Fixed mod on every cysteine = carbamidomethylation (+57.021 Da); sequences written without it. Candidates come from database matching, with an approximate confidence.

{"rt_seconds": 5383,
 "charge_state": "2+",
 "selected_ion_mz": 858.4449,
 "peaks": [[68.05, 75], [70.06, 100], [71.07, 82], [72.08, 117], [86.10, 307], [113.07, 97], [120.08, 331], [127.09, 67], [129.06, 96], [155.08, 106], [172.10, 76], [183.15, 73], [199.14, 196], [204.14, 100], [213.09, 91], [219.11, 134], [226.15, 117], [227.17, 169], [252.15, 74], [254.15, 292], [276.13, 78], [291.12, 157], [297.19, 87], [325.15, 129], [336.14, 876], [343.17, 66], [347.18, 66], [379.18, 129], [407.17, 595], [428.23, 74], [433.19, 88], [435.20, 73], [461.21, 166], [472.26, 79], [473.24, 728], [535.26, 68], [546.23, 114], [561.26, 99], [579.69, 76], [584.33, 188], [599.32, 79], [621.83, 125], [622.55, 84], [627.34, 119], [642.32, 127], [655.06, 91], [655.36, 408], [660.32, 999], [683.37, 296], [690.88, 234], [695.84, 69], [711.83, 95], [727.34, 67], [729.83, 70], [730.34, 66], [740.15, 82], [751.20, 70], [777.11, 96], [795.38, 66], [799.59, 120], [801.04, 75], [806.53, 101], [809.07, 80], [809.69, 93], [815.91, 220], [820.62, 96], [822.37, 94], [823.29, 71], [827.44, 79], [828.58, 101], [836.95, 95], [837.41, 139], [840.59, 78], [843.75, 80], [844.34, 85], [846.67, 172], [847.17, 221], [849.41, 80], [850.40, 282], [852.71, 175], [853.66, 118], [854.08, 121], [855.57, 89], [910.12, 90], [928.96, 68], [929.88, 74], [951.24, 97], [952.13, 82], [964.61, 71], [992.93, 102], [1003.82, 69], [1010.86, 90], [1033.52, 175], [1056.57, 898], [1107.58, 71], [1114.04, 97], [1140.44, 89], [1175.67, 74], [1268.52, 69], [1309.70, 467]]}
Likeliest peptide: GMFAPGVPLYPLPGN(deam)GK - 0.65
Precursor neutral mass: 1714.875 Da
Annotation:
b7	660.32
y10	1056.57
b3	336.14
y5	473.24
b4	407.17
y13	1309.70
y13^2	655.36
imm. F	120.08
imm. L/I	86.10
y7	683.37
y14^2	690.88
b10	1033.52
a4	379.18
b7-H2O	642.32
imm. V	72.08
imm. P	70.06
y2	204.14
b6	561.26

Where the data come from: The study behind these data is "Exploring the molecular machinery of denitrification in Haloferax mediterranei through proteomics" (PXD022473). organism=Haloferax mediterranei ATCC 33500. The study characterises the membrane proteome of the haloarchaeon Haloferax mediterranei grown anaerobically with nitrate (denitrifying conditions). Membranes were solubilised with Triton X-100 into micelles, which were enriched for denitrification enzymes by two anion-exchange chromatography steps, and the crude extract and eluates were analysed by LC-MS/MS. The sample: strain: R-4 (ATCC 33500); material: membrane fraction (detergent micelles); genotype: wild type; treatment: anaerobic with 50 mM nitrate (denitrifying); time: 6 days anaerobic incubation; medium: 20% salt water with 0.5% yeast extract; extract: Triton X-100 solubilised membrane proteins; method: reversed-phase peptide LC, positive ESI QTOF, Auto MS/MS. Protein cleavage by trypsin. Dissociation method: CID.